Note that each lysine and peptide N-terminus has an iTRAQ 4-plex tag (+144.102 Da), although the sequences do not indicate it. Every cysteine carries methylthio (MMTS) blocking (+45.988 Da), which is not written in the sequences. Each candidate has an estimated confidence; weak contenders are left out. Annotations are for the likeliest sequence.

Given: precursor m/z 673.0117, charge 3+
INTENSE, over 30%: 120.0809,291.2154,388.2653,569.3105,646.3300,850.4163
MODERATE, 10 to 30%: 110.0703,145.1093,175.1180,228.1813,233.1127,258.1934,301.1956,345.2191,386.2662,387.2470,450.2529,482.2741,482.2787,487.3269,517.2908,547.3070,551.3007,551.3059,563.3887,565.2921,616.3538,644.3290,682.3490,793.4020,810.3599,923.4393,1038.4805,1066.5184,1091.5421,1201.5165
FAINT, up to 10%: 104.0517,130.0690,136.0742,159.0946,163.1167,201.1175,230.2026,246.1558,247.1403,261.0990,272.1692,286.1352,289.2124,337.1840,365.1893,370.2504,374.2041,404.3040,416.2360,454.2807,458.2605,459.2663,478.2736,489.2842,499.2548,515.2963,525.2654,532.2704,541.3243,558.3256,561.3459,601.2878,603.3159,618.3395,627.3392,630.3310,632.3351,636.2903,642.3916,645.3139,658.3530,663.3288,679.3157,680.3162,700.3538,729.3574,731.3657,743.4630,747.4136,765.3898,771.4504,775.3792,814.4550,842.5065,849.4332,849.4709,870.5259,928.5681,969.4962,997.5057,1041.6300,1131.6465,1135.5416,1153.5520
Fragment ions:
m/z 291.2154: y1
m/z 388.2653: y2
m/z 487.3269: y3
m/z 747.4136: y5
m/z 258.1934: b1
m/z 517.2908: b3
m/z 646.3300: b4
m/z 793.4020: b5
m/z 850.4163: b6
m/z 997.5057: b7
m/z 458.2605: y7-H2O 2+
m/z 775.3792: b5-H2O
m/z 1066.5184: b8-H2O
m/z 1153.5520: b9-H2O
m/z 230.2026: a1
m/z 618.3395: a4
m/z 969.4962: a7
m/z 104.0517: imm M
m/z 120.0809: imm F
m/z 145.1093: tag ion
Candidate sequences:
1) LMQEFGFSSVMEVPK (prob. 0.99)
Mods: only the fixed ones; Formula: C86[13C]6H145N19[15N]2O25S2; Calculated mass: 2016.0304 Da; Precursor error: -8.5 ppm; Cleavages seen: 10 of 14; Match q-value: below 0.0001; Protein: Large ribosomal subunit protein uL5 (rplE, A0A2W1K7E4); Residues: 17-31; Species: Acidithiobacillus ferrooxidans; Observed mass: 2016.013 Da

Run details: Source species: Acidithiobacillus ferrooxidans ATCC 53993. Peptides were generated by digestion with trypsin. Data were collected on TripleTOF 5600.